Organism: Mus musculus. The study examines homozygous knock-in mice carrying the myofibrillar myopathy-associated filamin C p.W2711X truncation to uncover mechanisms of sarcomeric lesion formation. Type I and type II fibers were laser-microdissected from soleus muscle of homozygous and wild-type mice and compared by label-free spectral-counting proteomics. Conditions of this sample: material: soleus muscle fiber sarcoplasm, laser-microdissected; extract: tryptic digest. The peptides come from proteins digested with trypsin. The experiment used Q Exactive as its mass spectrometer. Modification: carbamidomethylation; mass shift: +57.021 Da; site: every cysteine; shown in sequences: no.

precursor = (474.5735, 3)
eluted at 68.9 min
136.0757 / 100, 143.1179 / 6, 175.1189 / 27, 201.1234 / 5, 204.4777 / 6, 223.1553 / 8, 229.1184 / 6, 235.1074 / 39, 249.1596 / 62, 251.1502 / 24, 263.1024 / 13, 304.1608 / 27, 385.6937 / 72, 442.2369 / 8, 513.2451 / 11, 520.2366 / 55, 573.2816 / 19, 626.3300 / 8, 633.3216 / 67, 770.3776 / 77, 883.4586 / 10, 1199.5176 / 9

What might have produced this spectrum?
YIDFLHLSEER [0.99]

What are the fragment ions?
| m/z | ion |
|---|---|
| 136.0757 | Imm-Y |
| 175.1189 | y1 |
| 201.1234 | int LS |
| 223.1553 | int LH-CO |
| 229.1184 | int ID |
| 235.1074 | int DF-CO |
| 249.1596 | a2 |
| 251.1502 | int LH |
| 263.1024 | int DF |
| 304.1608 | y2 |
| 385.6937 | y6 2+ |
| 442.2369 | y7 2+ |
| 513.2451 | int DFLH |
| 520.2366 | y4 |
| 573.2816 | y9 2+ |
| 633.3216 | y5 |
| 770.3776 | y6 |
| 883.4586 | y7 |

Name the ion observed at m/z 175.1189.
You are looking at y1 at m/z 175.1189, which corresponds to the last residue (R), charge 1+.